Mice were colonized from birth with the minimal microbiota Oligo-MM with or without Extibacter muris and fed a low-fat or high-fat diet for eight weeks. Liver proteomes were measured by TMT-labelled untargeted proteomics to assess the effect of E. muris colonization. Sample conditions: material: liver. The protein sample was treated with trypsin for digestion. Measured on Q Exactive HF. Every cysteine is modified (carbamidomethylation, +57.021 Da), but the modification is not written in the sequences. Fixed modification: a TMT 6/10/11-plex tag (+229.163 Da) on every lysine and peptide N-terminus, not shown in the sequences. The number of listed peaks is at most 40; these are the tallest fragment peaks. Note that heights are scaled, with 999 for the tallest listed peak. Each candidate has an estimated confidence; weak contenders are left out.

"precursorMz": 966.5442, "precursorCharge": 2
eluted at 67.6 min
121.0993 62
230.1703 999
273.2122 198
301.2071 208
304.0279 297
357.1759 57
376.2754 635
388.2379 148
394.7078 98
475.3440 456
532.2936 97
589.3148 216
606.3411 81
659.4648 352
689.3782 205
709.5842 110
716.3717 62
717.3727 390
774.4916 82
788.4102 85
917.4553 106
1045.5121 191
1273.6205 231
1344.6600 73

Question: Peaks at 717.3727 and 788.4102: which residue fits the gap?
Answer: The difference is 71.0375, which corresponds to alanine (A), residue mass 71.0371.

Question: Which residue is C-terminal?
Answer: K, lysine.

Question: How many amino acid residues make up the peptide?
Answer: The peptide has 15 residues.

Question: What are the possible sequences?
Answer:
1) ASSGGQAEQLDALVK (prob. 99%)

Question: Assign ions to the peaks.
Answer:
230.17,whole tag
273.21,a1
301.21,b1
357.18,int QLD
376.28,y1
388.24,b2
475.34,y2
532.29,b4
589.31,b5
659.46,y4
689.38,a6
717.37,b6
774.49,y5
788.41,b7
917.46,b8
1045.51,b9
1273.62,b11
1344.66,b12

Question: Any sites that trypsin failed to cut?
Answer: The peptide contains none.

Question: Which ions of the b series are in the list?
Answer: b1, b2, b4, b5, b6, b7, b8, b9, b11 and b12.